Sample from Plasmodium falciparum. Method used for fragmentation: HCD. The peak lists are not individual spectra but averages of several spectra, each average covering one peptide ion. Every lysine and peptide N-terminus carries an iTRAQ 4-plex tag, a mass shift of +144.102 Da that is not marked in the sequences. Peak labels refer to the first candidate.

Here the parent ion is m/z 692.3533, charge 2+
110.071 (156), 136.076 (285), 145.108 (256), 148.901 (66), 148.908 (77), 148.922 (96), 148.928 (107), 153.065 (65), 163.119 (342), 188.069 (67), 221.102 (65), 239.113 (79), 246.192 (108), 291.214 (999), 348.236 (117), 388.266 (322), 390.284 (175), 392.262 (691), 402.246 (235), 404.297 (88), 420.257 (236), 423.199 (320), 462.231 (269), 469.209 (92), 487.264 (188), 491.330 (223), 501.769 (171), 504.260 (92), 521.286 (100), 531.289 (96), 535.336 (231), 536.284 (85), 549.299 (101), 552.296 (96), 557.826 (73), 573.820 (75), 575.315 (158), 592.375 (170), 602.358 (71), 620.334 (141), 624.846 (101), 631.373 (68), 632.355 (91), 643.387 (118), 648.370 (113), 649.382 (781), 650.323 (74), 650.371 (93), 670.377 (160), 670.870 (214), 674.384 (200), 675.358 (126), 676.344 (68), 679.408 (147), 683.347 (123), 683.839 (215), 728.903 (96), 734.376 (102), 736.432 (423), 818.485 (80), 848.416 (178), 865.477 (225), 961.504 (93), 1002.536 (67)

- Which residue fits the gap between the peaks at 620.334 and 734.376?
  Gap: 114.042 | Match: asparagine (N) | Residue mass: 114.043

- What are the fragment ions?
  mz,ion
291.21,y1 +K
420.26,y2 +E
549.30,y3 +E
620.33,y4 +A
734.38,y5 +N
848.42,y6 +N
961.50,y7 +I
423.20,b2 +YD
536.28,b3 +I
650.32,b4 +N
402.25,y2-H2O
531.29,y3-H2O
683.35,prec-H2O++
683.84,prec-NH3++
136.08,Y immonium
145.11,whole tag

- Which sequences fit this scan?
  YDINNAEEK [0.99]

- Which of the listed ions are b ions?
  b2, b3 and b4.

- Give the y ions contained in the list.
  y1, y2, y3, y4, y5, y6 and y7.

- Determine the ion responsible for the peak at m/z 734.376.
  mz=734.376; ion=y5; description=the last 5 residues (NAEEK), charge 1+